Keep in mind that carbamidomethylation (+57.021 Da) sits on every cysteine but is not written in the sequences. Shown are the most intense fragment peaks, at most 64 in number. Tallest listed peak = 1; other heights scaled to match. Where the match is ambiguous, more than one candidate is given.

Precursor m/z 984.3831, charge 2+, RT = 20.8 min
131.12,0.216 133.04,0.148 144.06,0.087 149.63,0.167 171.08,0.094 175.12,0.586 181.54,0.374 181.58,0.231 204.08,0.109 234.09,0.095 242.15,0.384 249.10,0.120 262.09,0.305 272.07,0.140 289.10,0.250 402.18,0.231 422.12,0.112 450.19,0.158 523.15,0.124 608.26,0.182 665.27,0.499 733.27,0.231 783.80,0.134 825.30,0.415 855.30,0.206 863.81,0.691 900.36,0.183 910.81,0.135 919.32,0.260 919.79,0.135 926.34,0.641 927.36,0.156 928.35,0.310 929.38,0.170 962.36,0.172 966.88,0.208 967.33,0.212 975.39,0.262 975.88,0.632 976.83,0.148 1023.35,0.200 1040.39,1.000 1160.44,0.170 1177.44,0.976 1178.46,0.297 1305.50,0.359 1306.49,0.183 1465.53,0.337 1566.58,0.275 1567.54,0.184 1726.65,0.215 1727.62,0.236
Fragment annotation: y1+ (175.12) | y6+ (665.27) | y7+ (825.30) | y8+ (926.34) | y9+ (1040.39) | y10+ (1177.44) | y11+ (1305.50) | y12+ (1465.53) | y12++ (733.27) | y13+ (1566.58) | y13++ (783.80) | y14+ (1726.65) | y14++ (863.81) | b2+ (242.15) | b3+ (402.18) | y9-NH3+ (1023.35) | y10-NH3+ (1160.44) | y14-NH3++ (855.30) | y15-NH3++ (919.32) | p-H2O++ (975.39) | p-NH3++ (975.88) | CT-CO internal (234.09) | CT internal (262.09) | QC internal (289.10) | CTC internal (422.12) | imm C(cam) (133.04)
Interpretation: LQCTCQHNTCGGTCDR
P(correct): 99%
Close rivals: -
PTMs: only the fixed ones; Precursor error: +0.7 ppm; Matched intensity: 67%; Bonds covered: 10 of 15; Protein: Laminin subunit alpha-5 (LAMA5, O15230); Location: 320-335; Protein's organism: Homo sapiens; Precursor neutral mass: 1966.752 Da

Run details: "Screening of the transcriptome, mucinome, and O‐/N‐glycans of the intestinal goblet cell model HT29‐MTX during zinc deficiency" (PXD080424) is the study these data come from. The material is from Homo sapiens. Protease for the digest: trypsin. Spectra from Orbitrap Eclipse, fragmentation method HCD.